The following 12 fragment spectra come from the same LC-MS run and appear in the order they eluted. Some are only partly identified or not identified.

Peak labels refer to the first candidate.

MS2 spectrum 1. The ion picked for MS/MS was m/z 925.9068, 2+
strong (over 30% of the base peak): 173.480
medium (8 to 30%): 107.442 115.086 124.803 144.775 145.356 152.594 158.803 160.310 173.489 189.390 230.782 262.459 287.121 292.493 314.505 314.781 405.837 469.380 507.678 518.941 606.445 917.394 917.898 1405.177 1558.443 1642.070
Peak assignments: -
Matches: not identified

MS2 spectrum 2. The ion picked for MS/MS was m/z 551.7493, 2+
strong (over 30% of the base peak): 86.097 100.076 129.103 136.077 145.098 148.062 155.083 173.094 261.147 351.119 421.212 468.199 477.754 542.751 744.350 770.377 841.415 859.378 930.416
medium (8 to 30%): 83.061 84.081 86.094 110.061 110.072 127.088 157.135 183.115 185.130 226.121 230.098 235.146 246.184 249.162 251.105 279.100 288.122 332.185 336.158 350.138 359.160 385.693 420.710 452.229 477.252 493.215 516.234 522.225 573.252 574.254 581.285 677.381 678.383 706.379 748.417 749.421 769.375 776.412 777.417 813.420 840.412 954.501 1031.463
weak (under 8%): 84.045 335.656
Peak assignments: -
Matches: no peptide assigned

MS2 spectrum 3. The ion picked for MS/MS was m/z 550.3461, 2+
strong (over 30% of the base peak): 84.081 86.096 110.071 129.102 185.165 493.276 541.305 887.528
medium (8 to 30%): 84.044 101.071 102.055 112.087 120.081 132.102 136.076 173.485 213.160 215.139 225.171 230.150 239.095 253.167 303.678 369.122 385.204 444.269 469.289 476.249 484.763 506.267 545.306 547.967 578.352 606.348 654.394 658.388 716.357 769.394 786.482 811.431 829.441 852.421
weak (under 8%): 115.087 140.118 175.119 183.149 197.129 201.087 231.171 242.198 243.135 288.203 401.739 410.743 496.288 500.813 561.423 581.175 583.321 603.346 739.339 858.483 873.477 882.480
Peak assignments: [(132.102, "y1"), (545.306, "y4"), (658.388, "y5"), (786.482, "y6"), (887.528, "y7"), (444.269, "y7++"), (500.813, "y8++"), (213.160, "b2"), (243.135, "y2-H2O"), (185.165, "a2"), (84.044, "Imm-E-H2O"), (84.081, "Imm-K-NH3"), (86.096, "Imm-L/I"), (101.071, "Imm-Q"), (102.055, "Imm-E"), (112.087, "Imm-R-NH3")]
Matches:
1) VLTKIRQEL - very strong, 98%
Share of listed intensity explained: 41%
Bonds covered: 6 of 8
Apparently also in the isolation window: RLPESVERL [z=2] - y2 288.203, b4 496.288, b5 583.321, y5 603.346, b7 811.431, y7 829.441

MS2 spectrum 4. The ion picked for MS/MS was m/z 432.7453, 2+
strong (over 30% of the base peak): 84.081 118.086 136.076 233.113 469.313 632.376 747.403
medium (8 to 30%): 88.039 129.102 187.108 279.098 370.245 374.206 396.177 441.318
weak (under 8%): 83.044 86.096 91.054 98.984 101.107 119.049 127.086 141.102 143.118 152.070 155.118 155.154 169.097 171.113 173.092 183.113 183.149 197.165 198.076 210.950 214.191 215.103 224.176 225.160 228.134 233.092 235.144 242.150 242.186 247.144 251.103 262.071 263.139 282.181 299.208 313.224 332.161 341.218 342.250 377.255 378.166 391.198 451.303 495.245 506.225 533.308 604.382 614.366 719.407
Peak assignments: [(118.086, "y1"), (233.113, "y2"), (396.177, "y3"), (495.245, "y4"), (242.186, "b2"), (299.208, "b3"), (370.245, "b4"), (469.313, "b5"), (632.376, "b6"), (747.403, "b7"), (374.206, "b7++"), (215.103, "y2-H2O"), (378.166, "y3-H2O"), (224.176, "b2-H2O"), (225.160, "b2-NH3"), (282.181, "b3-NH3"), (451.303, "b5-H2O"), (614.366, "b6-H2O"), (101.107, "a1"), (214.191, "a2"), (342.250, "a4"), (441.318, "a5"), (604.382, "a6"), (719.407, "a7"), (143.118, "int(LG-CO)"), (171.113, "int(LG)"), (228.134, "int(GAV)"), (235.144, "int(VY-CO)"), (242.150, "int(LGA)"), (251.103, "int(YD-CO)"), (263.139, "int(VY)"), (279.098, "int(YD)"), (341.218, "int(LGAV)"), (391.198, "int(GAVY)"), (84.081, "Imm-K-NH3"), (86.096, "Imm-L/I"), (88.039, "Imm-D"), (136.076, "Imm-Y")]
Matches:
1) KLGAVYDV - strong, 95%
Share of listed intensity explained: 84%
Bonds covered: 6 of 7

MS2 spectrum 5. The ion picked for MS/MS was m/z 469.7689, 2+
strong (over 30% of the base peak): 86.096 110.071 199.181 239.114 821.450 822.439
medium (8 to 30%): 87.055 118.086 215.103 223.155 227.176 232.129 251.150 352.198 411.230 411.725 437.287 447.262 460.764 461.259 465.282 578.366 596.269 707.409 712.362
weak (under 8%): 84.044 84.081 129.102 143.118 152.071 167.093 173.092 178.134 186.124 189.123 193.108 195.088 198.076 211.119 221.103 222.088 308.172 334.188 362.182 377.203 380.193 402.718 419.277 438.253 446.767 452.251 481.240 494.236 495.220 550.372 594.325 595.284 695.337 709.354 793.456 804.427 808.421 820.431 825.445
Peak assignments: [(118.086, "y1"), (232.129, "y2"), (712.362, "y6"), (825.445, "y7"), (227.176, "b2"), (465.282, "b4"), (578.366, "b5"), (707.409, "b6"), (821.450, "b7"), (411.230, "b7++"), (215.103, "y2-NH3"), (695.337, "y6-NH3"), (808.421, "y7-NH3"), (804.427, "b7-NH3"), (402.718, "b7-NH3++"), (199.181, "a2"), (437.287, "a4"), (550.372, "a5"), (793.456, "a7"), (460.764, "prec-H2O++"), (461.259, "prec-NH3++"), (211.119, "int(TH-CO)"), (221.103, "int(TH-H2O)"), (223.155, "int(HI-CO)"), (239.114, "int(TH)"), (251.150, "int(HI)"), (334.188, "int(LTH-H2O)"), (352.198, "int(LTH)"), (362.182, "int(HIE-H2O)"), (380.193, "int(HIE)"), (481.240, "int(THIE)"), (494.236, "int(HIEN)"), (84.044, "Imm-E-H2O"), (86.096, "Imm-L/I"), (87.055, "Imm-N"), (110.071, "Imm-H")]
Matches:
1) LLTHIENV - strong, 95%
Share of listed intensity explained: 74%
Bonds covered: 6 of 7

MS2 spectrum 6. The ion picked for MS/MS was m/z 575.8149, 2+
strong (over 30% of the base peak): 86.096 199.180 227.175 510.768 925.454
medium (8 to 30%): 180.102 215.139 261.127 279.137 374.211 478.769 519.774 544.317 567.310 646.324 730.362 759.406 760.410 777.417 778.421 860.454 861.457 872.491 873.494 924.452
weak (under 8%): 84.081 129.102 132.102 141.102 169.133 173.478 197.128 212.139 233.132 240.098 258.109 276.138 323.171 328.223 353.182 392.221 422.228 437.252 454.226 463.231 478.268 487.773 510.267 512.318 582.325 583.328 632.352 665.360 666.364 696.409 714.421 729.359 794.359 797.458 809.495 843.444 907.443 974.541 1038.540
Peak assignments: [(132.102, "y1"), (279.137, "y2"), (215.139, "b2"), (328.223, "b3"), (544.317, "b5"), (872.491, "b9"), (261.127, "y2-H2O"), (759.406, "y8-CH4SO"), (197.128, "b2-H2O"), (797.458, "b8-H2O"), (86.096, "Imm-L/I")]
Matches:
1) TLLCLSAIGM[Oxidation]I - moderate, 80%
2) TLLCLSAGIM[Oxidation]I - very weak, 5%
The peaks leave doubt about the order of one residue pair.

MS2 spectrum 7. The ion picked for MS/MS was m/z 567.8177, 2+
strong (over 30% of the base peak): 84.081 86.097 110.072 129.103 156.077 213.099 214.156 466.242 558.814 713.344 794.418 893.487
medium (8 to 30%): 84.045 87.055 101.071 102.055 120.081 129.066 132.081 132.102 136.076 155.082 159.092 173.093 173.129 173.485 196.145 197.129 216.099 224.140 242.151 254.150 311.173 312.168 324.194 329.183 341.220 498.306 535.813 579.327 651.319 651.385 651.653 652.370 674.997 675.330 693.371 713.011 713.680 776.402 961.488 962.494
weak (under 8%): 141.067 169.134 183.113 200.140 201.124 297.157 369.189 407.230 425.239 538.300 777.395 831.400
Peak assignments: [(156.077, "y1"), (213.099, "y2"), (312.168, "y3"), (369.189, "y4"), (466.242, "y5"), (579.327, "y6"), (693.371, "y7"), (794.418, "y8"), (893.487, "y9"), (242.151, "b2"), (341.220, "b3"), (776.402, "y8-H2O"), (777.395, "y8-NH3"), (224.140, "b2-H2O"), (324.194, "b3-NH3"), (425.239, "b4-NH3"), (538.300, "b5-H2O"), (651.385, "b6-H2O"), (652.370, "b6-NH3"), (101.071, "a1"), (214.156, "a2"), (558.814, "prec-H2O++"), (155.082, "int(PG)"), (173.129, "int(VT-CO)"), (183.113, "int(VT-H2O)"), (201.124, "int(VT)"), (216.099, "int(TN)"), (254.150, "int(PGV)"), (311.173, "int(PGVG)"), (329.183, "int(TNL)"), (84.045, "Imm-Q-NH3"), (86.097, "Imm-L/I"), (87.055, "Imm-N"), (110.072, "Imm-H")]
Matches:
1) QLVTNLPGVGH - very strong, 99%
Share of listed intensity explained: 63%
Bonds covered: 9 of 10

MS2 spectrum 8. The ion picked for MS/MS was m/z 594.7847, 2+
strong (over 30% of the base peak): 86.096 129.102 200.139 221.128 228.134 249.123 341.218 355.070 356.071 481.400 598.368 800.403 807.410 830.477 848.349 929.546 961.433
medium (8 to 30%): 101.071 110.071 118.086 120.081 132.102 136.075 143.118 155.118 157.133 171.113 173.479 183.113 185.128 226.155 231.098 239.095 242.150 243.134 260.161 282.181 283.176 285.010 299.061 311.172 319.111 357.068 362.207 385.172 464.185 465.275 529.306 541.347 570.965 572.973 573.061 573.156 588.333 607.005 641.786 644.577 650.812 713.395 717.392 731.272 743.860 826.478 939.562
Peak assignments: -
Matches: unassigned

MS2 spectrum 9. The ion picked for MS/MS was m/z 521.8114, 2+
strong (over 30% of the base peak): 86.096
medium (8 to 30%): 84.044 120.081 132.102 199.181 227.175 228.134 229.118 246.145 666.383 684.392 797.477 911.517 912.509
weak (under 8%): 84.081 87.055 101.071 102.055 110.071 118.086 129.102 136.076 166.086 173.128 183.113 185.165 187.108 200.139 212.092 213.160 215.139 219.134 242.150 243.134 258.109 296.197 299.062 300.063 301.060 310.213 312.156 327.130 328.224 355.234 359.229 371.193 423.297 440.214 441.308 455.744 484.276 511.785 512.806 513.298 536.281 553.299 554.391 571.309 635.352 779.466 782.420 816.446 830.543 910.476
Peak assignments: [(118.086, "y1"), (246.145, "y2"), (816.446, "y7"), (227.175, "b2"), (328.224, "b3"), (441.308, "b4"), (554.391, "b5"), (797.477, "b7"), (228.134, "y2-H2O"), (229.118, "y2-NH3"), (911.517, "y8-H2O"), (912.509, "y8-NH3"), (310.213, "b3-H2O"), (423.297, "b4-H2O"), (779.466, "b7-H2O"), (199.181, "a2"), (512.806, "prec-H2O++"), (513.298, "prec-NH3++"), (215.139, "int(LT)"), (258.109, "int(EQ)"), (84.044, "Imm-E-H2O"), (86.096, "Imm-L/I"), (87.055, "Imm-N"), (101.071, "Imm-Q"), (102.055, "Imm-E")]
Matches:
1) LLTILNEQV - strong, 95%
Share of listed intensity explained: 57%
Bonds covered: 6 of 8

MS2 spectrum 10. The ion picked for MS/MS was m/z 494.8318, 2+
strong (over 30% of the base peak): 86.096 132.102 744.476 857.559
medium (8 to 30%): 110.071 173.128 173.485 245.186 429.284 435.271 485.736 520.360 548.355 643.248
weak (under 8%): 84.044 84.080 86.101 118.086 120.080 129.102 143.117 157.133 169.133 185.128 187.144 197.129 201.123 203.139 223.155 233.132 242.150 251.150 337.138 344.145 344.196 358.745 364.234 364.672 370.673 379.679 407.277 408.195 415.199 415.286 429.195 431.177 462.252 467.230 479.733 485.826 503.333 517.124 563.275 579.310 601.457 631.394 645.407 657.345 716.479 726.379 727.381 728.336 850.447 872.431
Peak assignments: [(132.102, "y1"), (245.186, "y2"), (185.128, "b2"), (435.271, "b4"), (548.355, "b5"), (645.407, "b6"), (744.476, "b7"), (857.559, "b8"), (429.284, "b8++"), (157.133, "a2"), (407.277, "a4"), (520.360, "a5"), (716.479, "a7"), (485.826, "prec-H2O++"), (169.133, "int(PV-CO)"), (197.129, "int(PV)"), (223.155, "int(LH-CO)"), (251.150, "int(LH)"), (364.234, "int(LLH)"), (86.096, "Imm-L/I"), (110.071, "Imm-H")]
Matches:
1) ALLHLPVLI - strong, 90%
Share of listed intensity explained: 68%
Bonds covered: 6 of 8

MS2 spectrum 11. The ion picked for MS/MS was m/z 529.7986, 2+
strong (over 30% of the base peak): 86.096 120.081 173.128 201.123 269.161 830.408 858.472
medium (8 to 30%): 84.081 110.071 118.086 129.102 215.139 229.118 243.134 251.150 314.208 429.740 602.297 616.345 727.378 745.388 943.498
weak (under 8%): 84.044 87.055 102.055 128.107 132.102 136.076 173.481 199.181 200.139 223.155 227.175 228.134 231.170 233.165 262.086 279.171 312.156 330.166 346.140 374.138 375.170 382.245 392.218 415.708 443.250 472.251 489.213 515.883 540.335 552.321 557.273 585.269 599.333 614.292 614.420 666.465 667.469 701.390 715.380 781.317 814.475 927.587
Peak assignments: [(132.102, "y1"), (269.161, "y2"), (382.245, "y3"), (616.345, "y5"), (745.388, "y6"), (858.472, "y7"), (429.740, "y7++"), (201.123, "b2"), (314.208, "b3"), (443.250, "b4"), (251.150, "y2-H2O"), (727.378, "y6-H2O"), (173.128, "a2"), (199.181, "int(IL-CO)"), (215.139, "int(LE-CO)"), (227.175, "int(IL)"), (243.134, "int(LE)"), (312.156, "int(LES-H2O)"), (330.166, "int(LES)"), (84.044, "Imm-E-H2O"), (86.096, "Imm-L/I"), (102.055, "Imm-E"), (110.071, "Imm-H"), (120.081, "Imm-F")]
Matches:
1) SILESFIHL - strong, 95%
Share of listed intensity explained: 70%
Bonds covered: 6 of 8

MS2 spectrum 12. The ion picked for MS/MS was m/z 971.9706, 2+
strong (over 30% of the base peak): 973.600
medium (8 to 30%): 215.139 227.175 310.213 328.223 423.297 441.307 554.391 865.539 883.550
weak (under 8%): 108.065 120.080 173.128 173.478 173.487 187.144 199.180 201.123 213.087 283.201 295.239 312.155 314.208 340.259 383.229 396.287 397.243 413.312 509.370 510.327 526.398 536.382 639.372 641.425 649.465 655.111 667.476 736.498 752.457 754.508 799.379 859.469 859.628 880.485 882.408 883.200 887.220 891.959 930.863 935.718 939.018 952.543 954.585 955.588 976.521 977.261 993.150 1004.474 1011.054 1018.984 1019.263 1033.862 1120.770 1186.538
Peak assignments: -
Matches: no peptide assigned

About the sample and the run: The origin of the sample is Homo sapiens. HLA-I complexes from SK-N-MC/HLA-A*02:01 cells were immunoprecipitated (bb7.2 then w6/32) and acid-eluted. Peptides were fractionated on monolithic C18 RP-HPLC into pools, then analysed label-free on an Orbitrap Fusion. Sample conditions: run type: fraction series; strain: SK-N-MC expressing HLA-A*02:01; material: cells; health: Ewing sarcoma; treatment: interferon gamma; dose: 100 IU/mL; time: 24 h; extract: HLA class I peptides (bb7.2 immunoprecipitation); fraction: 7. Digestion protocol: none (no protease). Tandem mass spectra were obtained on Orbitrap Fusion by means of HCD fragmentation.